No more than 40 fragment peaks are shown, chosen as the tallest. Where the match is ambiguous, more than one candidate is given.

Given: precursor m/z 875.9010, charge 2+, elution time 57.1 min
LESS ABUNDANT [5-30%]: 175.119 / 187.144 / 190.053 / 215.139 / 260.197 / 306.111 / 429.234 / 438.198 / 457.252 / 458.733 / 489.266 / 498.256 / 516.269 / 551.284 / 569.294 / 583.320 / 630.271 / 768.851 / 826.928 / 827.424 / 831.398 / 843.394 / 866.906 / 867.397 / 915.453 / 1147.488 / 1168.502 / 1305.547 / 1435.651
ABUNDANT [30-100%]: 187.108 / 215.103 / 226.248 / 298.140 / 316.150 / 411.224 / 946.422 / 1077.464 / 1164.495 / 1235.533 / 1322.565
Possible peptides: {"DVTLSASMDNNNNN(deam)IK": "60%", "DVTLSASMDNNNN(deam)NIK": "30%"}
The doubt is over which residue is modified.
Species: Arabidopsis thaliana
Precursor neutral mass: 1749.787 Da
Fragment ions for the first candidate: {"187.11": "a2", "187.14": "int(TL-28)", "215.10": "b2", "215.14": "int(TL)", "260.20": "y2", "298.14": "b3-18", "316.15": "b3", "411.22": "b4-18", "429.23": "b4", "489.27": "y4", "498.26": "b5-18", "516.27": "b5", "569.29": "b6-18", "768.85": "y14^2", "831.40": "y7", "946.42": "y8", "1077.46": "y9", "1164.50": "y10", "1235.53": "y11", "1305.55": "y12-17", "1322.57": "y12", "1435.65": "y13"}

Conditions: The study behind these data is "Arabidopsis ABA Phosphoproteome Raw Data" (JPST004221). organism=Arabidopsis thaliana. Sample conditions: strain: Col-0; genotype: wild type; material: root; treatment: abscisic acid (ABA); dose: 50 µM; time: 0 min; extract: phosphopeptide enrichment (HAMMOC). The enzyme used for digestion was trypsin. Instrument: Q Exactive; fragmentation: HCD.